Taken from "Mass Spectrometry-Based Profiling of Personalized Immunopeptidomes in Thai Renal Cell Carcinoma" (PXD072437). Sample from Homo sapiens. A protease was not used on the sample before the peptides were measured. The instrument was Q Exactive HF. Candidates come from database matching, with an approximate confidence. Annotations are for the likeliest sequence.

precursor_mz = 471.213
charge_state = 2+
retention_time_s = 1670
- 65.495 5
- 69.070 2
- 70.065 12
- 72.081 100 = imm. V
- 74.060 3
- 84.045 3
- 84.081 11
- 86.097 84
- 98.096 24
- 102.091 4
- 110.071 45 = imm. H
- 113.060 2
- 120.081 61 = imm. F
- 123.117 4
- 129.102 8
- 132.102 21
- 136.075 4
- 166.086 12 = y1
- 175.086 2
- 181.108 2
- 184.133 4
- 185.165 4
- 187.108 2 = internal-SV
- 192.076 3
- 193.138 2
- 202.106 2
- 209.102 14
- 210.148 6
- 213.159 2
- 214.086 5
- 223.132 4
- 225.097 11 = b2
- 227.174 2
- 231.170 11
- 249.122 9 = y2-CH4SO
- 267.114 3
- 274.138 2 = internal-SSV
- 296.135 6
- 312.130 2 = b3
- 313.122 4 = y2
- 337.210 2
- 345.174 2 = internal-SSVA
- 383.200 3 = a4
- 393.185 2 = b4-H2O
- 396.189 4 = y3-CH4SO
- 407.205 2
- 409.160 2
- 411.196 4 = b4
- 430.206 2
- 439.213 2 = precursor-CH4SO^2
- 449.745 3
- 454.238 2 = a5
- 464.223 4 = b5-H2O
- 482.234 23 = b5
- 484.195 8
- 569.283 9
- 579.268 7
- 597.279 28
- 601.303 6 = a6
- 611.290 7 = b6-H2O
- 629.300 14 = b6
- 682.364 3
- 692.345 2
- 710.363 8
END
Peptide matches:
1. HSSVAFM[+15.9949]F | very high, 99%
Mods: oxidation on M7
Formula: C43H60N10O12S
Matched intensity: 49%
Bond coverage: 6 of 7
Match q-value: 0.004
Observed mass: 940.411 Da
Order not shown by the fragments: H1-S2